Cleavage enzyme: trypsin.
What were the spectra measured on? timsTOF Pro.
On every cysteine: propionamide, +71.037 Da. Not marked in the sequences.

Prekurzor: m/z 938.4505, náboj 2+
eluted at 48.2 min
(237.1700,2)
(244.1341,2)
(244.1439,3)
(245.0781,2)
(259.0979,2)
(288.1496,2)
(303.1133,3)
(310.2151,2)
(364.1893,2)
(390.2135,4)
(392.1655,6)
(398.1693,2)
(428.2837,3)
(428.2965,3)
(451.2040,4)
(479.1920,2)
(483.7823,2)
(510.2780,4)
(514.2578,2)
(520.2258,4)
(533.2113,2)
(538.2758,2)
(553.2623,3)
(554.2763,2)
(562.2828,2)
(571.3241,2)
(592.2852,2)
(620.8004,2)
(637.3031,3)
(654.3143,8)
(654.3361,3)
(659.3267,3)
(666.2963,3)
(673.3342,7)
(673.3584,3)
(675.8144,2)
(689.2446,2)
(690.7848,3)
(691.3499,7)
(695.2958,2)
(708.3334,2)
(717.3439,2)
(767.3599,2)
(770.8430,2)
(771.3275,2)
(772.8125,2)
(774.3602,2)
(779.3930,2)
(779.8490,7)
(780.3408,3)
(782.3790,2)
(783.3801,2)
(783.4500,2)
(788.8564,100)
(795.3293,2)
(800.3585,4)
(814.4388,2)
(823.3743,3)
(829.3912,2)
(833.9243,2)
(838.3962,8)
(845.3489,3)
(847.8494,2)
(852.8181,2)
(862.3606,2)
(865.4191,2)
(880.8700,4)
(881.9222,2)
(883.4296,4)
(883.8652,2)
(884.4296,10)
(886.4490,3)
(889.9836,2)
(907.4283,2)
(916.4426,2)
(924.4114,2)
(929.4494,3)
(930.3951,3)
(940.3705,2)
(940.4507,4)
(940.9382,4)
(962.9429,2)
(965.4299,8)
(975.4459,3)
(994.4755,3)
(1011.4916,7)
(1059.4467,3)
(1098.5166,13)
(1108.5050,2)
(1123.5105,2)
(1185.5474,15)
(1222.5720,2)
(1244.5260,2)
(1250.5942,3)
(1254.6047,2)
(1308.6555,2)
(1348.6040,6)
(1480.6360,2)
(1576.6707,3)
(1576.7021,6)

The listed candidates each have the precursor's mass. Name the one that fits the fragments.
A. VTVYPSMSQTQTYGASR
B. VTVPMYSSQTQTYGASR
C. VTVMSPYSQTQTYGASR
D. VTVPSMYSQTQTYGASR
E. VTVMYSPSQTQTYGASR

Answer: B, VTVPMYSSQTQTYGASR.

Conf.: 99%
Fragment annotation:
| m/z | ion |
|---|---|
| 244.1439 | y2-H2O |
| 390.2135 | y4 |
| 392.1655 | internal PMY |
| 479.1920 | internal PMYS |
| 510.2780 | b5-H2O |
| 553.2623 | y5 |
| 637.3031 | y6-NH3 |
| 654.3143 | y6 |
| 666.2963 | y12-NH3²⁺ |
| 673.3342 | b6-H2O |
| 691.3499 | b6 |
| 779.8490 | y14-H2O²⁺ |
| 780.3408 | y14-NH3²⁺ |
| 782.3790 | y7 |
| 788.8564 | y14²⁺ |
| 829.3912 | y15-H2O²⁺ |
| 838.3962 | y15²⁺ |
| 865.4191 | b8 |
| 883.4296 | y8 |
| 929.4494 | p-H2O²⁺ |
| 975.4459 | b9-H2O |
| 994.4755 | y9-NH3 |
| 1011.4916 | y9 |
| 1098.5166 | y10 |
| 1185.5474 | y11 |
| 1222.5720 | b11 |
| 1348.6040 | y12 |
| 1576.7021 | y14 |